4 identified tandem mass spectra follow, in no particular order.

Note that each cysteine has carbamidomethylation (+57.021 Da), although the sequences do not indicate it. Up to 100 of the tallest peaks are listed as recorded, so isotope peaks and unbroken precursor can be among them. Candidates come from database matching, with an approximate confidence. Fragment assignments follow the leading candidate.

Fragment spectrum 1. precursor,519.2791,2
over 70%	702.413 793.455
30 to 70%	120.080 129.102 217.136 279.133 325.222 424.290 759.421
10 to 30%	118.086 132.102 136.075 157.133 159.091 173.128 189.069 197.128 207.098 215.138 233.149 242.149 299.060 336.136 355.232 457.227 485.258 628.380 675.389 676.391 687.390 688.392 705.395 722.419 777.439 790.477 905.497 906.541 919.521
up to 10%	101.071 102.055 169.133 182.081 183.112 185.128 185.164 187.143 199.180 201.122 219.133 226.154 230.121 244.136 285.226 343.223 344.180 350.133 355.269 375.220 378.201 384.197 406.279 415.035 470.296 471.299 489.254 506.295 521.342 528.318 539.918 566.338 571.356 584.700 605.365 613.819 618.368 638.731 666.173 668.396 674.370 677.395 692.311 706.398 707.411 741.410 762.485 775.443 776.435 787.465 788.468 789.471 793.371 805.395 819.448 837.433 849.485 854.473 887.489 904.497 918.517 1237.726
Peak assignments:
702.413  y6
424.290  internal-PVKV
120.080  F immonium
279.133  y2
325.222  internal-PVK
759.421  b7
189.069  b2
336.136  b3
136.075  Y immonium
741.410  b7-H2O
182.081  y1
849.485  y7
506.295  y4
378.201  y3
605.365  y5
521.342  internal-PVKVP
Potential peptides:
1) MGFPVKVPY: very high

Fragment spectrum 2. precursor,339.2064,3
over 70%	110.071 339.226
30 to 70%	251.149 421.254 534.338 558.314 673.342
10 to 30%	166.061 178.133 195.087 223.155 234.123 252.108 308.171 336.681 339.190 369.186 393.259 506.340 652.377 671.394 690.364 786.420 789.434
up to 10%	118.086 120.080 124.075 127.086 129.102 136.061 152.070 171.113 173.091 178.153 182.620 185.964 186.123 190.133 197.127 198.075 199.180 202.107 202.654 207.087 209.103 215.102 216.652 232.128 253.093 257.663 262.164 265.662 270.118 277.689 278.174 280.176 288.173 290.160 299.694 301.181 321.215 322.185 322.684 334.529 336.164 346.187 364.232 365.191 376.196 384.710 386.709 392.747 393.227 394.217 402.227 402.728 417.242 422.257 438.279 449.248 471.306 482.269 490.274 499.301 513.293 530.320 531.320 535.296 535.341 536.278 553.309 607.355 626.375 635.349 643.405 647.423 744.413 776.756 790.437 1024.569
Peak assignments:
110.071  H immonium
421.254  b4
534.338  b5
308.171  internal-LHG
369.186  y3
393.259  a4
789.434  y7
506.340  a5
652.377  y6
215.102  y2-NH3
790.437  y7 iso1
232.128  y2
647.423  b6
364.232  b3
635.349  y6-NH3
118.086  y1
199.180  a2
482.269  y4
386.709  y7-NH3^2
535.341  b5 iso1
365.191  internal-IHN
182.620  b3^2
422.257  b4 iso1
392.747  b7^2
Potential peptides:
1) LLHGLIHNV: very high

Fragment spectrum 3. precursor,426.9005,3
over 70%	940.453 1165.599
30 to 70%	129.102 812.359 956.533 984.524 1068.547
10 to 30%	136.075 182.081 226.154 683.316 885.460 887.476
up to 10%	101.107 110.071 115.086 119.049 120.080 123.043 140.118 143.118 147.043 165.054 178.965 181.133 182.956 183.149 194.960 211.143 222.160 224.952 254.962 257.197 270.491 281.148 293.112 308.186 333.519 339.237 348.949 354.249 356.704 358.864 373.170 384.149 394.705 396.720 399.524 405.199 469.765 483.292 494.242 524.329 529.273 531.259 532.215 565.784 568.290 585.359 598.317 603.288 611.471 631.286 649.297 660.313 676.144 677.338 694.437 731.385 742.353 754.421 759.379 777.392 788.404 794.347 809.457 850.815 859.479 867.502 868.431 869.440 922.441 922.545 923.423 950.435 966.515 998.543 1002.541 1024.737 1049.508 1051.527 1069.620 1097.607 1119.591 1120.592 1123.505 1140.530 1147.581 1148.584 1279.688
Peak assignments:
940.453  y7
1165.599  y9
1068.547  y8
812.359  y6
182.081  y1
136.075  Y immonium
226.154  internal-PK
683.316  y5
1069.620  a9
568.290  y4
1051.527  y8-NH3
923.423  y7-NH3
1097.607  b9
1147.581  y9-H2O
754.421  internal-PKKEDR
998.543  b8
867.502  b7
183.149  a2
1148.584  y9-H2O iso1
257.197  internal-KK
354.249  internal-PKK
794.347  y6-H2O
211.143  b2
483.292  internal-PKKE
529.273  internal-KEDR
281.148  y2
598.317  internal-PKKED
922.441  y7-H2O
532.215  internal-EDRM
339.237  b3
101.107  K immonium
373.170  internal-KED
Potential peptides:
1) LPKKEDRMVY: very high

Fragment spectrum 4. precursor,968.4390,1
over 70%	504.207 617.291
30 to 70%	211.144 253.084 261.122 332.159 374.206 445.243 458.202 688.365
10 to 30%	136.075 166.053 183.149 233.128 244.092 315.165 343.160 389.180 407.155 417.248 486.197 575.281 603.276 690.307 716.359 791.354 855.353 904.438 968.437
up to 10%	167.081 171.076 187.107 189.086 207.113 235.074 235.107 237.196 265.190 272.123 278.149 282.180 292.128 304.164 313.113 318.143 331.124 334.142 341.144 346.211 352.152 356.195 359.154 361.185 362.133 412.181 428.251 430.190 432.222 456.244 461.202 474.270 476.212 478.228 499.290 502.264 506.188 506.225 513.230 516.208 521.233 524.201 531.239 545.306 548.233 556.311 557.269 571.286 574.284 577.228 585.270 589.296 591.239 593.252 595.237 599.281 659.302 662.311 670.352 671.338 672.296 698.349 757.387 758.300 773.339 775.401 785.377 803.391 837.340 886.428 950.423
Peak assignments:
504.207  internal-PYAGD
617.291  b6
253.084  y2
332.159  internal-PYA
688.365  a7
211.144  b2
445.243  b4
374.206  b3
603.276  internal-PYAGDV
183.149  a2
389.180  internal-PYAG
855.353  y8
136.075  Y immonium
791.354  y8-CH4SO
407.155  internal-YAGD
904.438  precursor-CH4SO
716.359  b7
244.092  internal-AGD
166.053  y1
968.437  precursor
343.160  internal-AGDV
417.248  a4
474.270  a5
589.296  a6
599.281  b6-H2O
502.264  b5
595.237  y6
803.391  b8
189.086  y2-CH4SO
352.152  y3
359.154  internal-GDVS
775.401  a8
235.074  y2-H2O
785.377  b8-H2O
837.340  y8-H2O
272.123  internal-GDV
292.128  internal-YAG
524.201  y5
346.211  a3
758.300  y7
698.349  b7-H2O
577.228  y6-H2O
950.423  precursor-H2O
531.239  y6-CH4SO
334.142  y3-H2O
506.188  y5-H2O
Potential peptides:
1) LPYAGDVSM[Oxidation]: very high

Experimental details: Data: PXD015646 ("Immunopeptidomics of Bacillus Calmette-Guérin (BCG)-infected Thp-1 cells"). Was there a digestion step? No, the peptides were measured without protease treatment. The measurements were made on Orbitrap Fusion Lumos.